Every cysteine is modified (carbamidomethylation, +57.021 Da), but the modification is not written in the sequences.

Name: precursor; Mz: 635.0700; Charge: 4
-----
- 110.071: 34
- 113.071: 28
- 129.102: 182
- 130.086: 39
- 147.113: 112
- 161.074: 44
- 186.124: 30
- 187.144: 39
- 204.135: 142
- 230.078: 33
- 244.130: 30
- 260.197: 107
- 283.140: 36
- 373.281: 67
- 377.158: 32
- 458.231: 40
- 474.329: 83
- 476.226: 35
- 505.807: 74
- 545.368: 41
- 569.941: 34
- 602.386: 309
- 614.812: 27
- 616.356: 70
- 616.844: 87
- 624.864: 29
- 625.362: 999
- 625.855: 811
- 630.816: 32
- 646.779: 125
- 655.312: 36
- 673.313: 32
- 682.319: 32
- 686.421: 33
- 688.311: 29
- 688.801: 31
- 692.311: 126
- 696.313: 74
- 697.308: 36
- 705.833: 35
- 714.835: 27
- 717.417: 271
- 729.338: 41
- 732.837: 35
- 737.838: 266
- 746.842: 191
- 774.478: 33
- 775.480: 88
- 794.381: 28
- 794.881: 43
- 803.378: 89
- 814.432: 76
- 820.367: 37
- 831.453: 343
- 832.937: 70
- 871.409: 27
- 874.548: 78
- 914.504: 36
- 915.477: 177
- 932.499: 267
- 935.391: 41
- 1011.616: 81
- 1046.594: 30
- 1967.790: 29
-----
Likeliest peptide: GMDKM[Oxidation]IQDGKGDVTITNDGATILK 0.50; alternatively GM[Oxidation]DKMIQDGKGDVTITNDGATILK 0.45
From protein: T-complex protein 1 subunit delta (CCT4, P50991) | Organism: Homo sapiens | Neutral mass: 2536.251 Da
Peak identities (top candidate):
y1-H2O+ 129.10
y1-NH3+ 130.09
y1+ 147.11
a2+ 161.07
int. GK 186.12
y3++ 187.14
int. ND 230.08
int. DK 244.13
y2+ 260.20
y3+ 373.28
y4+ 474.33
y5+ 545.37
y6+ 602.39
p-NH3++++ 630.82
b12++ 646.78
b6+ 692.31
b13++ 696.31
y7+ 717.42
b14-H2O++ 737.84
b14++ 746.84
b15-H2O++ 794.38
b15-NH3++ 794.88
b15++ 803.38
y8-NH3+ 814.43
b7+ 820.37
y8+ 831.45
y9-H2O+ 914.50
y9-NH3+ 915.48
y9+ 932.50
b8+ 935.39

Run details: Taxon: Homo sapiens. Digested with trypsin. The technique used to fragment the peptides was HCD.